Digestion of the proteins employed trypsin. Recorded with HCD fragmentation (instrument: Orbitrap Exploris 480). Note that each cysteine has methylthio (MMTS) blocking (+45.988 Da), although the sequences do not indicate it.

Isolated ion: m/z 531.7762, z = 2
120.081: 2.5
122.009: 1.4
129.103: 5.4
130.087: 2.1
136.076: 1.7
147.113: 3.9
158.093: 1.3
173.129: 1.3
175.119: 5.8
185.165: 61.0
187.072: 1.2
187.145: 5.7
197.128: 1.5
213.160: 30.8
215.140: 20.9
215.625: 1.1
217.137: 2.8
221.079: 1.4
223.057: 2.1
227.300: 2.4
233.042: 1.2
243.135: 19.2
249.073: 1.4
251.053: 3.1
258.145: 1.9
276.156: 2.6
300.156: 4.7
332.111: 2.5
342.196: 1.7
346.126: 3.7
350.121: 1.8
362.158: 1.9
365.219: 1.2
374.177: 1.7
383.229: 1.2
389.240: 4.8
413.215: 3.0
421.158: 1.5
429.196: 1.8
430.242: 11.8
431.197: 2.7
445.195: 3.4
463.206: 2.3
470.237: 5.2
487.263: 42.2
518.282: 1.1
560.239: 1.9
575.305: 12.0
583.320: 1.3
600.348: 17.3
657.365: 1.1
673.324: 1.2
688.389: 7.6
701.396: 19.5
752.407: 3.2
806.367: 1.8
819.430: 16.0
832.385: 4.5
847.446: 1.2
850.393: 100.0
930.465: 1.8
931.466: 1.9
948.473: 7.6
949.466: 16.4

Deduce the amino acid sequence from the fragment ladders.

A precursor at m/z 531.7762 with charge 2+ means a neutral mass of 1061.538 Da.

For the y series, read from the C-terminus and start from water plus a proton (19.018):
y1 175.119: +156.101 = R
y ion 430.242: +255.123 = residues left unassigned
y ion 487.263: +57.021 = G
y ion 600.348: +113.085 = L/I
y ion 701.396: +101.048 = T
y ion 850.393: +148.997 = C(+45.99)
y ion 949.466: +99.073 = V
Remaining mass between the last y ion and MH+: 113.08 = L/I

b ions in order from the N-terminus, measured from a proton (1.007):
b2 213.160: +212.153 = a gap consistent with L/I + V
b3 362.158: +148.998 = C(+45.99)
b4 463.206: +101.048 = T

Partial sequence: LVCTLG[gap 255.123]R. L = Leu or Ile.

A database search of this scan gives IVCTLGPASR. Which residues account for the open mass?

PAS weighs 255.122, for the gap of 255.123.
Whole peptide: calculated 1061.536 Da, measured 1061.538.

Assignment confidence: secure
Peak labels: [(175.119, "y1"), (430.242, "y4"), (487.263, "y5"), (600.348, "y6"), (701.396, "y7"), (850.393, "y8"), (949.466, "y9"), (213.160, "b2"), (362.158, "b3"), (463.206, "b4"), (158.093, "y1-NH3"), (413.215, "y4-NH3"), (470.237, "y5-NH3"), (583.320, "y6-NH3"), (342.196, "y7-H2O²⁺"), (832.385, "y8-H2O"), (445.195, "b4-H2O"), (185.165, "a2"), (187.145, "TL-CO internal"), (197.128, "TL-H2O internal"), (215.140, "TL internal"), (221.079, "VC-CO internal"), (223.057, "CT-CO internal"), (233.042, "CT-H2O internal"), (249.073, "VC internal"), (251.053, "CT internal"), (332.111, "VCT-H2O internal"), (350.121, "VCT internal"), (421.158, "CTLG internal")]